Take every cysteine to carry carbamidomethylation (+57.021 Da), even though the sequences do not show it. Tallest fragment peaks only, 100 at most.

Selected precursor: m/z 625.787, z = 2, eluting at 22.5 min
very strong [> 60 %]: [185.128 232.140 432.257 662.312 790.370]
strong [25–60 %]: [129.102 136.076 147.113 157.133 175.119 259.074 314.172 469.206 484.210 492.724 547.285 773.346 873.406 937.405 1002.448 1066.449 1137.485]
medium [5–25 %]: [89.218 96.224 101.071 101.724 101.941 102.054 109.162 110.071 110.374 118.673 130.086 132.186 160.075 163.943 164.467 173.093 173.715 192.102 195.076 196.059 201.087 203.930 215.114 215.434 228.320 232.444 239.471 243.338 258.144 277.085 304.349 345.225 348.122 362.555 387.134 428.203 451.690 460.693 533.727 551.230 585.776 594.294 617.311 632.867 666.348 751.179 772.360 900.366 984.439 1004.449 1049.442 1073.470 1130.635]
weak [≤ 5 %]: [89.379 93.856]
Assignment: LAEM[+15.9949]QDN[+0.9840]SIGR - 99%
Mods: oxidation on M4 and deamidation on N7
Formula: C49H83N15O21S
Theoretical neutral mass: 1249.5609 Da
Matched intensity: 61%
Bonds covered: 10 of 10
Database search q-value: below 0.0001
Annotation:
175.119  y1
232.140  y2
345.225  y3
432.257  y4
547.285  y5
662.312  y6
790.370  y7
937.405  y8
469.206  y8++
1066.449  y9
533.727  y9++
1137.485  y10
185.128  b2
314.172  b3
215.114  y2-NH3
772.360  y7-H2O
773.346  y7-NH3
873.406  y8-CH4SO
460.693  y8-NH3++
1002.448  y9-CH4SO
157.133  a2
173.093  internal AE-CO
201.087  internal AE
258.144  internal SIG
259.074  internal EM[+15.9949]-H2O
277.085  internal EM[+15.9949]
348.122  internal AEM[+15.9949]
101.071  imm. Q
102.054  imm. E

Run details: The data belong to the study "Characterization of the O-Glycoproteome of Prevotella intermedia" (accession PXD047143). The sample was obtained from Prevotella intermedia ATCC 25611 = DSM 20706. Recorded for this sample: strain: ATCC 25611. Digestion protease: trypsin. The instrument in this experiment was Orbitrap Fusion Lumos.